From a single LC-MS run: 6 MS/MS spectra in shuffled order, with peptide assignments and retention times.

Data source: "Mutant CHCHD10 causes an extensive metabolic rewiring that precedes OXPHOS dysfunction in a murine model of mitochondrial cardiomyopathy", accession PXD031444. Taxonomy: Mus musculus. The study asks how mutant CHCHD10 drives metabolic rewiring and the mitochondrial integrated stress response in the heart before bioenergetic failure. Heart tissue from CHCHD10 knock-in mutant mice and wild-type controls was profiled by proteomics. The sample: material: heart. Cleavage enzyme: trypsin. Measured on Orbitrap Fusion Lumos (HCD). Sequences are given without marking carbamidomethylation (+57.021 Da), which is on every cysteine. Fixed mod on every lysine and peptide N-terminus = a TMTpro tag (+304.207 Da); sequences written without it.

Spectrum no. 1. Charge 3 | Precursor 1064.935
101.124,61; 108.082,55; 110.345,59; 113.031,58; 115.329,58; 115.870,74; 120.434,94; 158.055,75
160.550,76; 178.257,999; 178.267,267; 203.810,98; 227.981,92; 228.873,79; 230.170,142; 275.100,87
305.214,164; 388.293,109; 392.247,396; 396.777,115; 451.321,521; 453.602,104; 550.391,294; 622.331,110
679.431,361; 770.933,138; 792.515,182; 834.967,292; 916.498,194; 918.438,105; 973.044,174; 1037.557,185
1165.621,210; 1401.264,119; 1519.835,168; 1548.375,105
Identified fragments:
ion	m/z
y(1)	451.321
y(2)	550.391
y(3)	679.431
y(4)	792.515
y(22)(2+)	1401.264
b(1)	392.247
b(9)(2+)	622.331
b(12)(2+)	770.933
b(13)(2+)	834.967
b(14)(2+)	916.498
b(15)(2+)	973.044
b(16)(2+)	1037.557
b(18)(2+)	1165.621
intact tag	305.214
Likeliest peptide: SPTGPLDRDALLQYLEQQALEVK, probability 99%
tR = 107.7 min

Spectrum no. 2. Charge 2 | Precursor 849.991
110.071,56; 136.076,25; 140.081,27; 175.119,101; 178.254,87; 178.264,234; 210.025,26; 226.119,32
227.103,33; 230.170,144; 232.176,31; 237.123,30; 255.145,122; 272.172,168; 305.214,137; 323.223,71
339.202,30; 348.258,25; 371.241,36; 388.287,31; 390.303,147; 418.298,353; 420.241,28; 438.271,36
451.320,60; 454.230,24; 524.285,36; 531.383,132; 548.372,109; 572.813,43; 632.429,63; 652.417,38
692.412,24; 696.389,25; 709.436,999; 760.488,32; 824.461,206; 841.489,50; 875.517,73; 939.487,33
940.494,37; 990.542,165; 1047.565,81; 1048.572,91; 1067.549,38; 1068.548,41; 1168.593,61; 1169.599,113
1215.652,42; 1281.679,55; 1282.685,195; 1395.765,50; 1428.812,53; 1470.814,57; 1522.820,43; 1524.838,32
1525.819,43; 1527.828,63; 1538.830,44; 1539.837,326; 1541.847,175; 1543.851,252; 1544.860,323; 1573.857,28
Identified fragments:
ion	m/z
y(1)	175.119
y(2)	272.172
y(3)	371.241
y(6)	652.417
y(7)	709.436
y(8)	824.461
y(9)	939.487
y(10)	1067.549
y(11)	1168.593
y(12)	1281.679
b(1)	418.298
b(2)	531.383
b(3)	632.429
b(4)	760.488
b(5)	875.517
b(6)	990.542
b(7)	1047.565
b(9)	1215.652
y(2)-NH3	255.145
y(7)-NH3	692.412
a(1)	390.303
internal GPA	226.119
internal GPAL	339.202
intact tag	305.214
y(9) 13C	940.494
b(7) 13C	1048.572
y(10) 13C	1068.548
Likeliest peptide: LLTQDDGPALVPR, probability 99%
tR = 65.3 min

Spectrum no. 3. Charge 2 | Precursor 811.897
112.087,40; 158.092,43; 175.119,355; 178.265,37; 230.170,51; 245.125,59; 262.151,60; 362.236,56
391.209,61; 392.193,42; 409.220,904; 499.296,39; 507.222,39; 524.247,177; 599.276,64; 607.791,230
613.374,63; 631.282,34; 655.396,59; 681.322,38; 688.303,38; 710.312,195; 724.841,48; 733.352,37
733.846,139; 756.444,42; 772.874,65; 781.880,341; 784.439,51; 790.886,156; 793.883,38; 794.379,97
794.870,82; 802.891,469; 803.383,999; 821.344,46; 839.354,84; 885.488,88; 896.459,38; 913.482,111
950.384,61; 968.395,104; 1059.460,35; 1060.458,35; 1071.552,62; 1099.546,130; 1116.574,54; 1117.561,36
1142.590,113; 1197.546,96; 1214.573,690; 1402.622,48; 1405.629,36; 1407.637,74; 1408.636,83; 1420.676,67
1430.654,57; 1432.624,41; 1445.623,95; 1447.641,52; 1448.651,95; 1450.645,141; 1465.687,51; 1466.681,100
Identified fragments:
ion	m/z
y(1)	175.119
y(2)	262.151
y(3)	409.220
y(4)	524.247
y(6)	710.312
y(7)	839.354
y(8)	968.395
y(10)(2+)	631.282
b(1)	362.236
b(2)	499.296
b(3)	655.396
b(4)	784.439
b(5)	913.482
b(7)	1099.546
b(8)	1214.573
b(8)(2+)	607.791
b(9)(2+)	681.322
b(10)(2+)	724.841
y(1)-NH3	158.092
y(2)-NH3	245.125
y(3)-H2O	391.209
y(3)-NH3	392.193
y(4)-NH3	507.222
y(7)-H2O	821.344
y(8)-H2O	950.384
b(5)-NH3	896.459
b(8)-NH3	1197.546
b(8)-NH3(2+)	599.276
b(10)-H2O	1430.654
a(4)	756.444
a(5)	885.488
a(7)	1071.552
precursor-H2O(2+)	802.891
precursor-NH3(2+)	803.383
Imm-R-NH3	112.087
Likeliest peptide: GHREEGEDFSR, probability 99%
tR = 9.7 min

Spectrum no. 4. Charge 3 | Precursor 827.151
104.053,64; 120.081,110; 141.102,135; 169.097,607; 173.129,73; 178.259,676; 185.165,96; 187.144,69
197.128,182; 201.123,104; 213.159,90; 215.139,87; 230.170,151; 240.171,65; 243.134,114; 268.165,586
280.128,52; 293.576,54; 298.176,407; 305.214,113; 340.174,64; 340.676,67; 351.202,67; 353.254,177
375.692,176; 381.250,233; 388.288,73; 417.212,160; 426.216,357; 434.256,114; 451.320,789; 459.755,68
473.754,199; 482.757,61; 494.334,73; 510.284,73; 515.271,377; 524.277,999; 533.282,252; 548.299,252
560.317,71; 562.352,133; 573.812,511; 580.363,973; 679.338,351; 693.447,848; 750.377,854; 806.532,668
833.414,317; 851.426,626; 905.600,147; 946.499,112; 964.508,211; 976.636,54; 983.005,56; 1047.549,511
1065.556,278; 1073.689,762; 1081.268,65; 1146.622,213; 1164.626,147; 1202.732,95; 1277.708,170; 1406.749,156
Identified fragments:
ion	m/z
y(1)	451.320
y(2)	580.363
y(3)	693.447
y(4)	806.532
y(5)	905.600
y(6)	976.636
y(7)	1073.689
y(8)	1202.732
b(1)	434.256
b(2)	548.299
b(3)	679.338
b(4)	750.377
b(5)	851.426
b(6)	964.508
b(7)	1065.556
b(8)	1164.626
b(9)	1277.708
b(10)	1406.749
y(2)-H2O	562.352
b(5)-H2O	833.414
b(6)-H2O	946.499
b(7)-H2O	1047.549
b(8)-H2O	1146.622
internal PA-CO	141.102
internal PA	169.097
internal TV-CO	173.129
internal VL-CO	185.165
internal TL-CO	187.144
internal TL-H2O	197.128
internal TV	201.123
internal VL	213.159
internal TL	215.139
internal LE	243.134
internal PAV	268.165
internal PAVI	381.250
internal PAVII	494.334
Imm-M	104.053
intact tag	305.214
Likeliest peptide: ENMATLTVLEPAVIIEK, probability 99%
tR = 101.7 min

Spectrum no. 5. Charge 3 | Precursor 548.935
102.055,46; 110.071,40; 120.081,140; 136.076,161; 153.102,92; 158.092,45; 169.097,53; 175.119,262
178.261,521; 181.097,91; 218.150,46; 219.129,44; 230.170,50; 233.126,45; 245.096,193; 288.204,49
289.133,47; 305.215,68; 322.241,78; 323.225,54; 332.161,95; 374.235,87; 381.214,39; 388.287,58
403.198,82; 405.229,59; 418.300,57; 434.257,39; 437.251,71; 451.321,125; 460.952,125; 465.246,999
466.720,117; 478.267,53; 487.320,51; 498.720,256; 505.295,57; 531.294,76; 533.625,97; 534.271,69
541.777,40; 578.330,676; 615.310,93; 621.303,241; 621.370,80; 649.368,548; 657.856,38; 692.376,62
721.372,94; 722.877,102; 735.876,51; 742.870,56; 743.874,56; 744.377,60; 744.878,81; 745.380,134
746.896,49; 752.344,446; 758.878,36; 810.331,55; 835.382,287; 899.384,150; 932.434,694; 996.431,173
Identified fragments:
ion	m/z
y(1)	175.119
y(3)	405.229
y(4)	534.271
y(5)	621.303
y(6)	752.344
y(7)	899.384
y(8)	996.431
y(8)(2+)	498.720
b(1)	465.246
b(2)	578.330
b(3)	649.368
y(1)-NH3	158.092
y(2)-NH3	289.133
y(7)-CH4SO	835.382
y(8)-CH4SO	932.434
y(8)-CH4SO(2+)	466.720
a(1)	437.251
a(3)	621.370
internal AP	169.097
internal PM[Oxidation]	245.096
Imm-E	102.055
intact tag	305.215
Likeliest peptide: CLAPM[Oxidation]MSEVMR, probability 95%
tR = 56.5 min

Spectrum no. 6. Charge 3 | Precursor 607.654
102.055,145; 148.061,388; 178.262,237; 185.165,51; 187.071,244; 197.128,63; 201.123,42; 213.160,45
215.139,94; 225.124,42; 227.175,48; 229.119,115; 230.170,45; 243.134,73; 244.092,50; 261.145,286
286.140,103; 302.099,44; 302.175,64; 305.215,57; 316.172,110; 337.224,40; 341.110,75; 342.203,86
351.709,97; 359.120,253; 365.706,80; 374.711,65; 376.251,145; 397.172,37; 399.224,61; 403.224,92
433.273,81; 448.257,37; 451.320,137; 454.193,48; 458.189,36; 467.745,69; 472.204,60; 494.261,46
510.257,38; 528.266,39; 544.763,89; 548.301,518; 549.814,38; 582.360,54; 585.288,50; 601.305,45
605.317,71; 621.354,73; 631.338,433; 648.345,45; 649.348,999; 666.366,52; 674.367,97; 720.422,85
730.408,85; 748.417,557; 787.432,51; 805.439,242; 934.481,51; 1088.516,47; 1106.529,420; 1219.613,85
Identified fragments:
ion	m/z
y(1)	148.061
y(2)	261.145
b(1)	376.251
b(2)	433.273
b(3)	548.301
b(4)	649.348
b(5)	748.417
b(6)	805.439
b(7)	934.481
b(9)	1106.529
b(10)	1219.613
y(2)-H2O	243.134
b(4)-H2O	631.338
b(5)-H2O	730.408
b(6)-H2O	787.432
b(9)-H2O	1088.516
a(4)	621.354
a(5)	720.422
internal LV-CO	185.165
internal GE	187.071
internal TV	201.123
internal LV	213.160
internal LL	227.175
internal DL	229.119
internal GEG	244.092
internal VGE	286.140
internal EGD	302.099
internal DLL	342.203
internal GEGD	359.120
internal GDLL	399.224
Imm-E	102.055
intact tag	305.215
Likeliest peptide: AGDTVGEGDLLVELE, probability 99%
tR = 90.4 min